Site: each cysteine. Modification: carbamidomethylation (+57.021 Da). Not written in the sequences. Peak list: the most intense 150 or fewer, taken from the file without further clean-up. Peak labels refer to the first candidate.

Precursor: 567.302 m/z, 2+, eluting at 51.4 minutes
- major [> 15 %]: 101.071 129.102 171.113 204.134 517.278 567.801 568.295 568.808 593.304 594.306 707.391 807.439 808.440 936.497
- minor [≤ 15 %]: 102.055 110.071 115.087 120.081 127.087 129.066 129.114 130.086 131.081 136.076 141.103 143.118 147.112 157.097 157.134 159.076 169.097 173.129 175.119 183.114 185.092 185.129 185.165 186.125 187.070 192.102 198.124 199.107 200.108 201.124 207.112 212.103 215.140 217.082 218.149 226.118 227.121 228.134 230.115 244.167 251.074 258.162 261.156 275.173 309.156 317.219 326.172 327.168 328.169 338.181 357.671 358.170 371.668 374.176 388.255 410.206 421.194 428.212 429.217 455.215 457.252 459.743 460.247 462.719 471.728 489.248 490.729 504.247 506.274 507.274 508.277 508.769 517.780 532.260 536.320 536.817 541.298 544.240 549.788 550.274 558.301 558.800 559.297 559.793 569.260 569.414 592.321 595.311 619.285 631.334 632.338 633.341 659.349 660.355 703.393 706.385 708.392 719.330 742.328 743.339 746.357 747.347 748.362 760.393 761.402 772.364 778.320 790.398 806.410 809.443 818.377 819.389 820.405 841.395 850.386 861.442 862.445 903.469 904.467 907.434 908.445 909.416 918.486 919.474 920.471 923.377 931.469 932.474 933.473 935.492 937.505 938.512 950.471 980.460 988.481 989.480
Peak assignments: y1 +R (175.119); y2 +Y (338.181); y4 +PA (506.274); y5 +S (593.304); y6 +L (706.385); y7 +T (807.439); y8 +Q (935.492); b2 +TP (199.107); b3 +Q (327.168); b4 +T (428.212); b5 +L (541.298); y4-NH3 (489.248); y7-NH3 (790.398); y8-NH3^2+ (459.743); b3-H2O (309.156); b4-H2O (410.206); a2 (171.113); parent-H2O^2+ (558.301); Q immonium (101.071); R immonium (129.114); Y immonium (136.076); b2 isotope (200.108); b4 isotope (429.217); y8-NH3^2+ isotope (460.247); parent-H2O^2+ isotope (558.800)
Candidates:
1. TPQTLSPAYR (very strong)
PTMs: none | Formula: C50H80N14O16 | Share of listed intensity explained: 18% | Cleavages seen: 7 of 9 | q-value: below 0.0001

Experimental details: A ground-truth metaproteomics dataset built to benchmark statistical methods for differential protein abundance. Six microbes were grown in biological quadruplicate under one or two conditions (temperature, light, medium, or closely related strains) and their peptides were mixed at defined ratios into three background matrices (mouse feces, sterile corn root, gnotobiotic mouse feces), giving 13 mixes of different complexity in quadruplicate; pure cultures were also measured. The proteins were cleaved with trypsin. For these measurements the instrument was Orbitrap Exploris 480 and fragmentation was done by HCD.